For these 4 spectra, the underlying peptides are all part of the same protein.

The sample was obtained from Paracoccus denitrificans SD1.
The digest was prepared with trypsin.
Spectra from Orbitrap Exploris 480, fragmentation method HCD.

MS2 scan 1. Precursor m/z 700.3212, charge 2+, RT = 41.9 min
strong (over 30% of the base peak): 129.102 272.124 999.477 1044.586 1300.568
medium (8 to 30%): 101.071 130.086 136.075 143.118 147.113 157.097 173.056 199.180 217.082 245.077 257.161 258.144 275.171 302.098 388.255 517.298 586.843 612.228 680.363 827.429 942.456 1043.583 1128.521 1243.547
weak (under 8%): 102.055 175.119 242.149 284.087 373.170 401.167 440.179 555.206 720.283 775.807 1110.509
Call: VGDEGDFYEIQK (0.99)
Identified fragments:
mz,ion
101.071,Q immonium
102.055,E immonium
129.102,a_2
130.086,y_1-NH3
136.075,Y immonium
147.113,y_1
157.097,b_2
173.056,GD internal
217.082,DE-CO internal
242.149,IQ internal
245.077,DE internal
257.161,y_2-H2O
258.144,y_2-NH3
272.124,b_3
275.171,y_2
284.087,GDE-H2O internal
302.098,GDE internal
373.170,a_4
388.255,y_3
401.167,b_4
440.179,b_5-H2O
517.298,y_4
555.206,b_6-H2O
680.363,y_5
720.283,b_7
827.429,y_6
942.456,y_7
999.477,y_8
1110.509,y_9-H2O
1128.521,y_9
1243.547,y_10
1300.568,y_11

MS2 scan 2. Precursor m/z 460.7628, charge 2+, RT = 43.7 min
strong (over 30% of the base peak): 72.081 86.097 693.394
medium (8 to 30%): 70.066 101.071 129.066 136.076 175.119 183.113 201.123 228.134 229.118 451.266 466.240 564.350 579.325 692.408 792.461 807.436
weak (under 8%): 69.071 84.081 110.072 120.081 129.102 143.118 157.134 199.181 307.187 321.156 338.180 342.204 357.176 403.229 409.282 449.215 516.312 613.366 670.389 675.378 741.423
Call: GAVEILYR (0.99)
Identified fragments:
mz,ion
72.081,V immonium
86.097,L/I immonium
101.071,a_2
129.066,b_2
136.076,Y immonium
175.119,y_1
201.123,VE-CO internal
228.134,b_3
229.118,VE internal
321.156,y_2-NH3
338.180,y_2
342.204,VEI internal
357.176,b_4
451.266,y_3
564.350,y_4
675.378,y_5-H2O
693.394,y_5
792.461,y_6

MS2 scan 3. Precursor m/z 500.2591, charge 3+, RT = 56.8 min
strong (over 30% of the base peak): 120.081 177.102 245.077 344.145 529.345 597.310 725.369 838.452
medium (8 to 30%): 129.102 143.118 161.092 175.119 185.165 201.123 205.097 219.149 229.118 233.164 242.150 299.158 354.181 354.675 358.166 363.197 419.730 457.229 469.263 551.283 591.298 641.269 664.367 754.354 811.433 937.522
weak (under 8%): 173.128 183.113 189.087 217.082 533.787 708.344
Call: GFIDEVIQPHSTR (0.99)
Identified fragments:
mz,ion
120.081,F immonium
161.092,ST-CO internal
175.119,y_1
177.102,a_2
189.087,ST internal
201.123,ID-CO internal
205.097,b_2
217.082,DE-CO internal
229.118,ID internal
242.150,IQ internal
245.077,DE internal
299.158,y_5^2
344.145,DEV internal
354.181,y_6-H2O^2
354.675,y_6-NH3^2
363.197,y_3
419.730,y_7^2
457.229,IDEV internal
469.263,y_8^2
533.787,y_9^2
591.298,y_10^2
597.310,y_5
708.344,y_6-NH3
725.369,y_6
838.452,y_7
937.522,y_8

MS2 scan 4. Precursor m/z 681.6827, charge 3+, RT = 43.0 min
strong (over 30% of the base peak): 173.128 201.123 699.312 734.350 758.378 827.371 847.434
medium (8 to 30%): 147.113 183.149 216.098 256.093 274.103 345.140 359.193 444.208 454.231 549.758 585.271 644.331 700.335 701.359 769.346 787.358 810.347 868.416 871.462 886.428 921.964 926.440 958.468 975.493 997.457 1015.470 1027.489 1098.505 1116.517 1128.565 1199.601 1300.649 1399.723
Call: TVTNEVVTAEQLGGASTHTK (0.99)
Identified fragments:
mz,ion
147.113,y_1
173.128,a_2
201.123,b_2
216.098,TN internal
345.140,TNE internal
444.208,VTNE internal
644.331,b_6
701.359,y_7
758.378,y_8
871.462,y_9
921.964,y_18^2
1027.489,b_10-NH3
1128.565,y_11
1199.601,y_12
1300.649,y_13
Apparently also in the isolation window: EGVDRETVETVQNMGSYK, charge 3, m/z 681.32; its peaks: y_4 454.231, y_5 585.271, y_6 699.312, b_7 787.358, y_7 827.371, b_8 886.428, y_8 926.440, b_9 1015.470, b_10 1116.517

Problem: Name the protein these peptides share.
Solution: Propionyl-CoA carboxylase beta chain (Pden_3688, A1B8B1).

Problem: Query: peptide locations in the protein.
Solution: TVTNEVVTAEQLGGASTHTK (200-219), VGDEGDFYEIQK (290-301), GAVEILYR (434-441), GFIDEVIQPHSTR (471-483).

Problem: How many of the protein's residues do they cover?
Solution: In residues: 53 of 510, or 10%.